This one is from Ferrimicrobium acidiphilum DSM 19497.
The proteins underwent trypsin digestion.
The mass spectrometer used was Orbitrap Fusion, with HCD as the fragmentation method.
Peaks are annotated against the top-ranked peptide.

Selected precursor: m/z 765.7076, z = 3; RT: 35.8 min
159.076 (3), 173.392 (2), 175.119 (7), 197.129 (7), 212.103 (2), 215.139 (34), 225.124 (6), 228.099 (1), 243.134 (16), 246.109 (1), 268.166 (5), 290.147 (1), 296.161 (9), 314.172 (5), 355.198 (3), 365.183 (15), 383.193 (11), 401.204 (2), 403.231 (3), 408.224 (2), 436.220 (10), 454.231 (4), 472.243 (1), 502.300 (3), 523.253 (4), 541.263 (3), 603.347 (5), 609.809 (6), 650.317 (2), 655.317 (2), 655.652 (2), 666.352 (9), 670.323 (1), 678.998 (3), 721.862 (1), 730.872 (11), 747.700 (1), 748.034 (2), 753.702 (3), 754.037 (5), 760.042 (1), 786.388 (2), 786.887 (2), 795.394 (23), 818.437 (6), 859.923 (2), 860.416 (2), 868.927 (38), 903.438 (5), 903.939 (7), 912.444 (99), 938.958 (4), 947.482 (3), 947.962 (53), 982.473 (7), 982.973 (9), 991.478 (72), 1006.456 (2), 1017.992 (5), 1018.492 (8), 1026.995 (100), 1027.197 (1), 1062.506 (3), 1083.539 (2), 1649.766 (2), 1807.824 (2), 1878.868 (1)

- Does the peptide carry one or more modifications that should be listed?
  Negative.

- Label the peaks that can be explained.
  175.119: y1
290.147: y2
403.231: y3
502.300: y4
603.347: y5
818.437: y7
947.482: y8
1062.506: y9
609.809: y10 2+
666.352: y11 2+
730.872: y12 2+
795.394: y13 2+
868.927: y14 2+
912.444: y15 2+
947.962: y16 2+
991.478: y17 2+
1026.995: y18 2+
1083.539: y19 2+
243.134: b2
314.172: b3
401.204: b4
472.243: b5
721.862: y12-H2O 2+
786.388: y13-H2O 2+
786.887: y13-NH3 2+
859.923: y14-H2O 2+
860.416: y14-NH3 2+
903.438: y15-H2O 2+
903.939: y15-NH3 2+
938.958: y16-H2O 2+
982.473: y17-H2O 2+
982.973: y17-NH3 2+
1017.992: y18-H2O 2+
1018.492: y18-NH3 2+
225.124: b2-H2O
296.161: b3-H2O
383.193: b4-H2O
454.231: b5-H2O
541.263: b6-H2O
215.139: a2
760.042: prec-NH3 3+
159.076: internal AS
228.099: internal SAS-H2O
246.109: internal SAS

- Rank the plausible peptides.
  1. ELASASFEELRDESQTVIDR	very high

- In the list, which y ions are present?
  y1, y2, y3, y4, y5, y7, y8, y9, y10, y11, y12, y13, y14, y15, y16, y17, y18 and y19.

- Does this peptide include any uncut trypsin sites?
  1 skipped, after R11.

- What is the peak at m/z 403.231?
  The signal at m/z 403.231 is annotated y3: the last 3 residues (IDR), charge 1+.

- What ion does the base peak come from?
  Ion: y18 2+. m/z: 1026.995. Corresponds to the last 18 residues (ASASFEELRDESQTVIDR), charge 2+.